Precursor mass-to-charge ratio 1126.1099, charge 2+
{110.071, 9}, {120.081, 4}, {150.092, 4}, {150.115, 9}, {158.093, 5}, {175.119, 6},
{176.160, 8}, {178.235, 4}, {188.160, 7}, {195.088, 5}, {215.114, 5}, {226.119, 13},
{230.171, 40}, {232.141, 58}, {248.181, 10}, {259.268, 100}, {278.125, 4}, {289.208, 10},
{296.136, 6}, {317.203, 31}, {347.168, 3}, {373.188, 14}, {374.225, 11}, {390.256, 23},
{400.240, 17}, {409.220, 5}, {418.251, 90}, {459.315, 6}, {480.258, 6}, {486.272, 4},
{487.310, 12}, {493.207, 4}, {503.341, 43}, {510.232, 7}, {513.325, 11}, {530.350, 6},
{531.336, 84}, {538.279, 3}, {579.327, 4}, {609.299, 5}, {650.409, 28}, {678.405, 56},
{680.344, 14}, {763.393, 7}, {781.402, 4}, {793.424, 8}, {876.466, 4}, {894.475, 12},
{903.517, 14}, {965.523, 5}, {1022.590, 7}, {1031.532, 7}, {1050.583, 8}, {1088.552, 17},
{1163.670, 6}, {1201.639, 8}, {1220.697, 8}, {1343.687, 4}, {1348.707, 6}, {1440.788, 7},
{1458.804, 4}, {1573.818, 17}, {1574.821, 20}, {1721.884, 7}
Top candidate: (tmt)-STIFPQFIGHTIAVYDGR, probability 99%
Modified residues: a TMT 6/10/11-plex tag on the N-terminus | Molecular formula: C102[13C]4H160N25[15N]O28 | Precursor error: +2.3 ppm | Protein: Small ribosomal subunit protein uS19 (rpsS, P21476) | Location: 38-55 | Species: Bacillus subtilis
Assigned peaks: 110.07 [immonium H], 120.08 [immonium F], 158.09 [y1-NH3], 175.12 [y1], 195.09 [internal-GH], 215.11 [y2-NH3], 226.12 [internal-PQ], 230.17 [tag ion], 232.14 [y2], 278.13 [internal-GHT-H2O], 289.21 [a1], 296.14 [internal-GHT], 317.20 [b1], 347.17 [y3], 373.19 [internal-FPQ], 390.26 [a2], 400.24 [b2-H2O], 409.22 [internal-IGHT], 418.25 [b2], 486.27 [internal-IFPQ], 493.21 [y4-NH3], 503.34 [a3], 510.23 [y4], 513.33 [b3-H2O], 531.34 [b3], 609.30 [y5], 650.41 [a4], 678.41 [b4], 680.34 [y6], 793.42 [y7], 876.47 [y8-H2O], 894.48 [y8], 903.52 [b6], 1022.59 [a7], 1031.53 [y9], 1050.58 [b7], 1088.55 [y10], 1163.67 [b8], 1201.64 [y11], 1220.70 [b9], 1348.71 [y12], 1440.79 [b11-H2O], 1458.80 [b11], 1573.82 [y14], 1574.82 [y14 13C]

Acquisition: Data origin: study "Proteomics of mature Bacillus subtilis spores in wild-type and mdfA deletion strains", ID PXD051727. The sample material stems from Bacillus subtilis PY79. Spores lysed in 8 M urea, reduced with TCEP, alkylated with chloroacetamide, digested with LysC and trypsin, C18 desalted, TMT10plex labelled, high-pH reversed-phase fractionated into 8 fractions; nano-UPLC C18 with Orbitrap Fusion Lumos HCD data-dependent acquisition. Experimental condition: strain: PY79; material: mature spores; extract: high pH reversed-phase peptide fraction; fraction: 7. The proteins underwent trypsin digestion.